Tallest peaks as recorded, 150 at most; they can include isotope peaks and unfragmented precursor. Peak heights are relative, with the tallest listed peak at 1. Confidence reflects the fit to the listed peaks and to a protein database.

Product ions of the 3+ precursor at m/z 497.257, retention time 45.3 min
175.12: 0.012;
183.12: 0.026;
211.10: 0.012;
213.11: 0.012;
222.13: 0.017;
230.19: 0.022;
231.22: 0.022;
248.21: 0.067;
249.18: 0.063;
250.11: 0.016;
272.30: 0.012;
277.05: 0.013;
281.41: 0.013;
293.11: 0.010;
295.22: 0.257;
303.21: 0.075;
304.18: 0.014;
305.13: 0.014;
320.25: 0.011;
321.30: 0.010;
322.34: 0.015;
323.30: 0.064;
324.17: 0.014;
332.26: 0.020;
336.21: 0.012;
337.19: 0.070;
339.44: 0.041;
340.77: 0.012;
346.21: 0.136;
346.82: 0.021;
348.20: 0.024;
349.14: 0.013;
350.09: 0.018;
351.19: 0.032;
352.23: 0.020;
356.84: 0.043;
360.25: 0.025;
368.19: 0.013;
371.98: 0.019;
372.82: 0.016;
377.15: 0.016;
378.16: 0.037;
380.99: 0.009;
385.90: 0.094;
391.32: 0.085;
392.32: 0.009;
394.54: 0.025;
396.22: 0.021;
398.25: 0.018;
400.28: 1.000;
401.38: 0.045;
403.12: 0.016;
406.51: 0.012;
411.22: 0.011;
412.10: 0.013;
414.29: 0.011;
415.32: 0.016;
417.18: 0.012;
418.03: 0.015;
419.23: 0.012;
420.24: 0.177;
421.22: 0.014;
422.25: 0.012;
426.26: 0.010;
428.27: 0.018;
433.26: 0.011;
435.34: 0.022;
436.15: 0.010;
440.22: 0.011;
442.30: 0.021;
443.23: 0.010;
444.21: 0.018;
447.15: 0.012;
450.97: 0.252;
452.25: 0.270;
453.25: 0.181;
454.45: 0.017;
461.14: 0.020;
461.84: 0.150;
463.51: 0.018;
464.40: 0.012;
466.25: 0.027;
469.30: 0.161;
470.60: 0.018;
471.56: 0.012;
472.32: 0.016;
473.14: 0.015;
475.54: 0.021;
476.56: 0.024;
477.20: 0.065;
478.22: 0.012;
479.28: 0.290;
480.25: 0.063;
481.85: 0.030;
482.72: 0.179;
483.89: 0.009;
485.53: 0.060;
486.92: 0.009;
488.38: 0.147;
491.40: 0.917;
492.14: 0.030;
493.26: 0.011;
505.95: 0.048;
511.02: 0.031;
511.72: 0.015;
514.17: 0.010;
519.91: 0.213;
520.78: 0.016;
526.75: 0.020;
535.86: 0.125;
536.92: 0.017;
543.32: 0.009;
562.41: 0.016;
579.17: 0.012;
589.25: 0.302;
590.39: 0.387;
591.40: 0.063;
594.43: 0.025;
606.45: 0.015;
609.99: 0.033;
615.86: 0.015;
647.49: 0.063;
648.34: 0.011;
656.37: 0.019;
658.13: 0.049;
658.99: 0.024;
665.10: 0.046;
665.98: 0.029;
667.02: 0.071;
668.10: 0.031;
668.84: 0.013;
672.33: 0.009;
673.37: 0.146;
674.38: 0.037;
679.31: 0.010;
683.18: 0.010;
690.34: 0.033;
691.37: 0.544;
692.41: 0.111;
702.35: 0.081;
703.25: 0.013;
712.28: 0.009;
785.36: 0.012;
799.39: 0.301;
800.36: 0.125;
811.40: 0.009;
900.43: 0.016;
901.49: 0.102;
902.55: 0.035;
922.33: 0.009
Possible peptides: {"(tmtpro)-DGLTPLHC(mmts)GAR": 0.99}
PTMs: a TMTpro tag on the N-terminus and methylthio (MMTS) blocking on C8
Chemical formula: C56[13C]7H105N17[15N]2O18S2
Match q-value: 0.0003
Protein: Ankyrin-3 (ANK3, Q12955)
Observed mass: 1488.749 Da
Interpreted peaks: 295.22 = y5++, 303.21 = y3, 346.21 = b4++, 385.90 = b5-H2O++, 400.28 = y7++, 420.24 = b1, 421.22 = b1 isotope, 450.97 = y8++, 452.25 = y4, 477.20 = b2, 478.22 = b2 isotope, 491.40 = prec-H2O+++, 519.91 = b7++, 535.86 = y10++, 589.25 = y5, 590.39 = b3, 591.40 = b3 isotope, 594.43 = b8++, 673.37 = b4-H2O, 674.38 = b4-H2O isotope, 691.37 = b4, 692.41 = b4 isotope, 702.35 = y6, 703.25 = y6 isotope, 799.39 = y7, 800.36 = y7 isotope, 901.49 = b6, 902.55 = b6 isotope

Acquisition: The sample under study is from Homo sapiens. Sample conditions: strain: neuroblastoma cell line expressing inducible ALK-BirA*; material: cells; extract: streptavidin pull-down of biotinylated proteins. Enzyme: trypsin. Acquired on Orbitrap Fusion Lumos with CID. Fragment masses are of low resolution, good to about 0.5 m/z.